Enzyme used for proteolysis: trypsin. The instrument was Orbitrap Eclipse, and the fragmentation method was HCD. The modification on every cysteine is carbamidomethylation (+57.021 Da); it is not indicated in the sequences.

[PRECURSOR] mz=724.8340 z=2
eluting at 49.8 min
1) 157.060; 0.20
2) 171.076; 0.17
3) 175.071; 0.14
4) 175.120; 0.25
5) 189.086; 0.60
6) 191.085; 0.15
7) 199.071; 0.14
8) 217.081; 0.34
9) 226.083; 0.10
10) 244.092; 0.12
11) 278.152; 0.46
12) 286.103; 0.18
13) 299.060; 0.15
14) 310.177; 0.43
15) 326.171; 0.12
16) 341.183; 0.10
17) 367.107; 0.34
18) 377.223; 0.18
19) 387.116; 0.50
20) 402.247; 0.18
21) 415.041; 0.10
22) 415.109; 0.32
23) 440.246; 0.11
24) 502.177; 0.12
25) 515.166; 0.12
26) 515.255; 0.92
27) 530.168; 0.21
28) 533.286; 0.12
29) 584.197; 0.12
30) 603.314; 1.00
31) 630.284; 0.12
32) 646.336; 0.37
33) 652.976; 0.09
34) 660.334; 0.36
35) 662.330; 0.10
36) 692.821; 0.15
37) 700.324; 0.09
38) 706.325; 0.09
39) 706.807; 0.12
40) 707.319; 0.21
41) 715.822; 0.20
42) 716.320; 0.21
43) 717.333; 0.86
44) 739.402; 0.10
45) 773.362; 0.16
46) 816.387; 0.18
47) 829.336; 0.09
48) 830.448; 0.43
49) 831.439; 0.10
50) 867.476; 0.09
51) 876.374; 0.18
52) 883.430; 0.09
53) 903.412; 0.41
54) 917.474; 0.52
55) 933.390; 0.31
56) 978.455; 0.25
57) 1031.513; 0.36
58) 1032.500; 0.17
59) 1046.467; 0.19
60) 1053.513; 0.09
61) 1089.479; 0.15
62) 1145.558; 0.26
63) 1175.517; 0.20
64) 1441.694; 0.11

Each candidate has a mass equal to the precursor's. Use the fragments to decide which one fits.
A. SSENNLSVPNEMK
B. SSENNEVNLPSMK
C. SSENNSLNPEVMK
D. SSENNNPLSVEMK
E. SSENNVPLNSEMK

Choice C (SSENNSLNPEVMK).

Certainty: 0.99
Explained peaks: y5 at 603.314 | y8 at 917.474 | y2 at 278.152 | y7 at 830.448 | y9 at 1031.513 | y10 at 1145.558 | parent-NH3 2+ at 716.320 | parent-H2O 2+ at 715.822 | b2-H2O at 157.060 | y3 at 377.223 | b3-H2O at 286.103 | b2 at 175.071 | int(PEV) at 326.171 | b5-NH3 at 515.166 | b8-NH3 at 829.336 | y6-NH3 at 700.324